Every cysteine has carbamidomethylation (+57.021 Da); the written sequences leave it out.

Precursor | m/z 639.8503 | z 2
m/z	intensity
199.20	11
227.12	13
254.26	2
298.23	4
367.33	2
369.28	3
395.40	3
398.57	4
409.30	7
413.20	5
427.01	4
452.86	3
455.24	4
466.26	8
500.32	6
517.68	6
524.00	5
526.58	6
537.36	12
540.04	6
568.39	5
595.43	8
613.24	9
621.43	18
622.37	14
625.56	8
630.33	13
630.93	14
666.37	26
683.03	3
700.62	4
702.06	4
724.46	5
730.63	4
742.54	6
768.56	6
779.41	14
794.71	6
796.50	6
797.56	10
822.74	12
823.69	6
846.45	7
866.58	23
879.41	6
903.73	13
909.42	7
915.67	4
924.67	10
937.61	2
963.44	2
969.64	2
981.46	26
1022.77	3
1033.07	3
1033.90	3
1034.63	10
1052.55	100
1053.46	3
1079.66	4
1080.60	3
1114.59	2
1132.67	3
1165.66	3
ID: LIADSIEAGYVK (confidence 50%) / IIADSIEAGYVK (confidence 50%)
Fragment assignments under the best match: [(199.20, "a2"), (227.12, "b2"), (298.23, "b3"), (409.30, "y3"), (413.20, "b4"), (466.26, "y4"), (500.32, "b5"), (537.36, "y5"), (595.43, "b6-H2O"), (613.24, "b6"), (630.93, "p-H2O++"), (666.37, "y6"), (724.46, "b7-H2O"), (742.54, "b7"), (779.41, "y7"), (866.58, "y8"), (963.44, "y9-H2O"), (981.46, "y9"), (1052.55, "y10"), (1053.46, "y10 isotope"), (1114.59, "b11-H2O"), (1132.67, "b11"), (1165.66, "y11")]

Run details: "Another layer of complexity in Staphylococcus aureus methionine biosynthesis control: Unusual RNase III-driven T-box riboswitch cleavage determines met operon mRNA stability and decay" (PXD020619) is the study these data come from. Species: Staphylococcus aureus subsp. aureus str. Newman. Cleavage enzyme: trypsin. The fragment scans are low resolution (about ±0.5 m/z).